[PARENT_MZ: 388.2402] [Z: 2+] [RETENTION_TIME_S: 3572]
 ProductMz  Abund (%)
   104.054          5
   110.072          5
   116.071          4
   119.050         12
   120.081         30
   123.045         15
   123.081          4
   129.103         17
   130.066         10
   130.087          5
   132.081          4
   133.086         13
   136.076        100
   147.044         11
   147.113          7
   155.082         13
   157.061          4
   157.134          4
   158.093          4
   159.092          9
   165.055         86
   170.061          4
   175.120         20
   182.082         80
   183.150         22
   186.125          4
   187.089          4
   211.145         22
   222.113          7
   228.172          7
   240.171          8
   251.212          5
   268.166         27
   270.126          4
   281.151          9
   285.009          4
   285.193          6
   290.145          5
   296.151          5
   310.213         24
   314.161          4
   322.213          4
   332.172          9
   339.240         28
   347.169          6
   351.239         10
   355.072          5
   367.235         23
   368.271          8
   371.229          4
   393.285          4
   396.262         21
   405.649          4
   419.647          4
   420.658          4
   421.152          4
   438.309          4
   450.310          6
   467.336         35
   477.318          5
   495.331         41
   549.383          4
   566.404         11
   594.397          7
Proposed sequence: KGPLVVY - 95%
Formula: C38H62N8O9
Error: +2.4 ppm
Matched intensity: 44%
Backbone bonds with an ion: 4 of 6
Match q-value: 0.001
Observed mass: 774.466 Da
Peptide ends: one end was not made by the enzyme
Residues whose order the peaks leave open: K1-G2, P3-L4
Explained peaks:
182.08,y1
281.15,y2
186.13,b2
396.26,b4
495.33,b5
594.40,b6
477.32,b5-H2O
467.34,a5
566.40,a6
268.17,internal-GPL
310.21,internal-PLV
367.24,internal-GPLV
136.08,imm. Y

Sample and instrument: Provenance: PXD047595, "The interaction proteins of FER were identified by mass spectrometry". Derived from Arabidopsis thaliana. Enzyme used for proteolysis: trypsin. Tandem mass spectra were obtained on Q Exactive Plus by means of HCD fragmentation.